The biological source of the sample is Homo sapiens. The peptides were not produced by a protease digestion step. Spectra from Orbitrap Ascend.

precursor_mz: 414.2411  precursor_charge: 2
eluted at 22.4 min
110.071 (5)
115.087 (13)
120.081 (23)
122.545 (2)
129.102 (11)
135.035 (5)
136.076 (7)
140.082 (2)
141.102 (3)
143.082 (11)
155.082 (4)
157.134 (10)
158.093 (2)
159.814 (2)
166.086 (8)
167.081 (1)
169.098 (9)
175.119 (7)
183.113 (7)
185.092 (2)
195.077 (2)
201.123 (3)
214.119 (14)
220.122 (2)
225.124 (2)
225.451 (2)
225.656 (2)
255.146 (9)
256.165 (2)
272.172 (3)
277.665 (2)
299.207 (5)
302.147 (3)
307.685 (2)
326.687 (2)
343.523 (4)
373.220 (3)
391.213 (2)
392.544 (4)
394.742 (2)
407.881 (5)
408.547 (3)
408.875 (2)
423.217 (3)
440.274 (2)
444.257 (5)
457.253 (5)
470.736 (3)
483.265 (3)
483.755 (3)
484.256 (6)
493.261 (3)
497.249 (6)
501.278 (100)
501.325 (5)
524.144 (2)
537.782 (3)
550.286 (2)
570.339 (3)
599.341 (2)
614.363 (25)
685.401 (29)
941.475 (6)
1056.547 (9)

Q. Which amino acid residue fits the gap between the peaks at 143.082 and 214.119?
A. Between the peaks lies a gap of 71.037, matching alanine (A), for which the residue mass is 71.037.

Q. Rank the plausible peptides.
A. AAAIGATPR
Probability correct: 99%

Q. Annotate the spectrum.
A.
115.09: a2
143.08: b2
158.09: y1-17
175.12: y1
214.12: b3
255.15: y2-17
256.17: int. AAI
272.17: y2
307.69: y6^2
373.22: y3
444.26: y4
483.27: y5-18
484.26: y5-17
501.28: y5
614.36: y6
685.40: y7

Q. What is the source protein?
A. Nuclear mitotic apparatus protein 1 (NUMA1, Q14980), residues 2100 to 2108.